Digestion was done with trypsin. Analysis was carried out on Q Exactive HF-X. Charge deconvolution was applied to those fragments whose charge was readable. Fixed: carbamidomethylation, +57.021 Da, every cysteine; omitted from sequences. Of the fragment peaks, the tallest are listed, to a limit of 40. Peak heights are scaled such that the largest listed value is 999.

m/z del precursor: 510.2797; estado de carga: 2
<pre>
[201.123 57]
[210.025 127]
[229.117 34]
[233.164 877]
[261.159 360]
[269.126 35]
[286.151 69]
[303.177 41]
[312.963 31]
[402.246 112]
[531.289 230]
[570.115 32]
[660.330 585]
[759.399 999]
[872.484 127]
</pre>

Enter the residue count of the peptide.
It contains 8 residues.

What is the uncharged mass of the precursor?
In daltons, 1018.545, from (m/z − 1.00728) × 2.

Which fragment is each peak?
- 303.18: y2 +QR
- 402.25: y3 +V
- 531.29: y4 +E
- 660.33: y5 +E
- 759.40: y6 +V
- 872.48: y7 +L
- 261.16: b2 +FL
- 286.15: y2-17
- 233.16: a2
- 201.12: int. VE-28
- 229.12: int. VE

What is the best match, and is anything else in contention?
{"FLVEEVQR": "99%"}